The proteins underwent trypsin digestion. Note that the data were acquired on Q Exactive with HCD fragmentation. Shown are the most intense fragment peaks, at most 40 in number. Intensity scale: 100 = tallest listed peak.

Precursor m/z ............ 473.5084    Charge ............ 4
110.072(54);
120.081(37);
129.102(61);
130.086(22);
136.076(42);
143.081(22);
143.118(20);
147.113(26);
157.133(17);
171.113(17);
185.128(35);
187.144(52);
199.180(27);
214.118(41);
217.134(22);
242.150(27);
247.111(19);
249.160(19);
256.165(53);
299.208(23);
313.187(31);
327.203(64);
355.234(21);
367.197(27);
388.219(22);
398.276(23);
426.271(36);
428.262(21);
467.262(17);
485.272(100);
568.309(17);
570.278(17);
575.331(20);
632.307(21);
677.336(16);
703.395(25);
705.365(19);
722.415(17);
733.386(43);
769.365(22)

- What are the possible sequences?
  LAAAVLGGVEQIHM(ox)PPGSK
P(correct): 0.99

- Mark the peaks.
  485.27 y5
327.20 b4
129.10 y1-H2O
110.07 imm(H)
256.17 b3
214.12 internal AAA
426.27 b5
185.13 b2
313.19 internal AAAV
242.15 internal QI
147.11 y1
398.28 a5
299.21 a4
769.37 y7
143.08 internal AA
388.22 y4
130.09 y1-NH3
355.23 internal AAVL
632.31 y6
143.12 internal AV-CO
705.37 y7-CH4SO
570.28 y10^2
157.13 a2
568.31 y6-CH4SO
171.11 internal AV
467.26 y5-H2O